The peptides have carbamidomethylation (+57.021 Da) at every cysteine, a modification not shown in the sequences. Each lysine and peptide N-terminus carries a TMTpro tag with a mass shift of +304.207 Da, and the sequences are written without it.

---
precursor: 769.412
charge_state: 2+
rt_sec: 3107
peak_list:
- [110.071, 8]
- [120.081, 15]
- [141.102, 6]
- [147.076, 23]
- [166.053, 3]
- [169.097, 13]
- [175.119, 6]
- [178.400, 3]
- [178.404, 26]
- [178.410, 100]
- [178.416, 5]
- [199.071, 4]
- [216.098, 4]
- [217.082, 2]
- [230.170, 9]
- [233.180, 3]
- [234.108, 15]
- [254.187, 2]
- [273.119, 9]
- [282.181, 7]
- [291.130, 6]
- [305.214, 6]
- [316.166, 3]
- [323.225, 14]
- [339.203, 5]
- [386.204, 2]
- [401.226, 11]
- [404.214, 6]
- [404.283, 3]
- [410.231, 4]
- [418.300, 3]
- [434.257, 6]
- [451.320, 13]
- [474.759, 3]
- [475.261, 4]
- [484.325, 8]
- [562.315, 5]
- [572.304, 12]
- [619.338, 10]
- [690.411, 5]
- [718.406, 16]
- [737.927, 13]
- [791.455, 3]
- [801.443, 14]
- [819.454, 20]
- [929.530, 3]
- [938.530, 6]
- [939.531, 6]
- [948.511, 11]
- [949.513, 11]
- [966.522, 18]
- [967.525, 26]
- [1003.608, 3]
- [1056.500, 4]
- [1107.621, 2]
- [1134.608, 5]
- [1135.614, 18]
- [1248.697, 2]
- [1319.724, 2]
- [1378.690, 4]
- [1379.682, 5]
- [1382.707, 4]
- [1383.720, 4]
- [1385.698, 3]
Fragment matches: 147.076 y1, 234.108 y2, 291.130 y3, 404.214 y4, 572.304 y6, 434.257 b1, 562.315 b2, 619.338 b3, 718.406 b4, 819.454 b5, 966.522 b6, 1134.608 b8, 216.098 y2-H2O, 217.082 y2-NH3, 273.119 y3-H2O, 386.204 y4-H2O, 801.443 b5-H2O, 948.511 b6-H2O, 690.411 a4, 791.455 a5, 938.530 a6, 282.181 int(PAI), 316.166 int(FPA), 339.203 int(PAIG), 120.081 imm. F, 305.214 tag ion, 939.531 a6 M+1, 949.513 b6-H2O M+1
Candidate: EQGVTFPAIGSQ 0.99
Modified residues: only the fixed ones
Intensity explained: 42%
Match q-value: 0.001
Organism: Homo sapiens
Precursor neutral mass: 1536.809 Da
Peptide ends: one end was not made by the enzyme
Order not fixed by the main ion series: P7-A8

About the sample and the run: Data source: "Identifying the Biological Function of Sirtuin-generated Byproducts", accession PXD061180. Species sampled: Homo sapiens. The sample: strain: HCT116; material: cell lysate; extract: soluble fraction after 48-58 °C heat gradient; multiplexed treatments: water control, O-acetyl-ADP-ribose, ADP-ribose, nicotinamide, NAD, AMP (1 mM each). The enzyme used for digestion was trypsin. Fragment spectra were generated by HCD and measured on Orbitrap Fusion Lumos.